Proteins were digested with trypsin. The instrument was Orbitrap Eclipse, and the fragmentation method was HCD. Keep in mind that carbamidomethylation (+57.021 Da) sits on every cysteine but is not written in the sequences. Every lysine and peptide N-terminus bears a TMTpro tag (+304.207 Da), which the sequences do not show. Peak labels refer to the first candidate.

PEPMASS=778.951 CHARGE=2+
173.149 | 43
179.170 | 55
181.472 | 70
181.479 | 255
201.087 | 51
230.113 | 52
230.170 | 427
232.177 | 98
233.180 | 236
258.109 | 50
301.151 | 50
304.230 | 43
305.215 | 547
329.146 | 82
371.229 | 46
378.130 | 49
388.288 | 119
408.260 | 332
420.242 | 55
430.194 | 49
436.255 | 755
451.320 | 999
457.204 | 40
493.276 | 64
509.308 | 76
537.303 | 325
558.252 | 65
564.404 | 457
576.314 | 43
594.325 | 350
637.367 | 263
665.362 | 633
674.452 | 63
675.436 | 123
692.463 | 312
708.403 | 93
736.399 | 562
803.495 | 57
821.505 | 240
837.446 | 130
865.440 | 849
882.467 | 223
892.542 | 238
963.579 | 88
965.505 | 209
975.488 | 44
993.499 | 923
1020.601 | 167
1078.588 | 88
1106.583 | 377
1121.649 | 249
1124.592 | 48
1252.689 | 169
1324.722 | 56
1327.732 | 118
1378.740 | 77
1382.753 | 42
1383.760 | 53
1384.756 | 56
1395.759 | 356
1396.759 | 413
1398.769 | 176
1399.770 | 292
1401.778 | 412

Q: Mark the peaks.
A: 451.320 [y1 +K], 564.404 [y2 +I], 692.463 [y3 +Q], 821.505 [y4 +E], 892.542 [y5 +A], 963.579 [y6 +A], 1020.601 [y7 +G], 1121.649 [y8 +T], 436.255 [b1 +M], 537.303 [b2 +T], 594.325 [b3 +G], 665.362 [b4 +A], 736.399 [b5 +A], 865.440 [b6 +E], 993.499 [b7 +Q], 1106.583 [b8 +I], 674.452 [y3-H2O], 675.436 [y3-NH3], 803.495 [y4-H2O], 576.314 [b3-H2O], 975.488 [b7-H2O], 408.260 [a1], 509.308 [a2], 637.367 [a4], 708.403 [a5], 837.446 [a6], 965.505 [a7], 1078.588 [a8], 201.087 [internal-AE], 230.113 [internal-TGA], 258.109 [internal-EQ], 301.151 [internal-TGAA], 329.146 [internal-AEQ], 305.215 [intact tag]

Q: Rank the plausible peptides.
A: MTGAAEQIK
Certainty: 99%

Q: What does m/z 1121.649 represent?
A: m/z 1121.649 corresponds to y8, i.e. the last 8 residues (TGAAEQIK), charge 1+.

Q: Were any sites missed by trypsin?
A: The peptide contains none.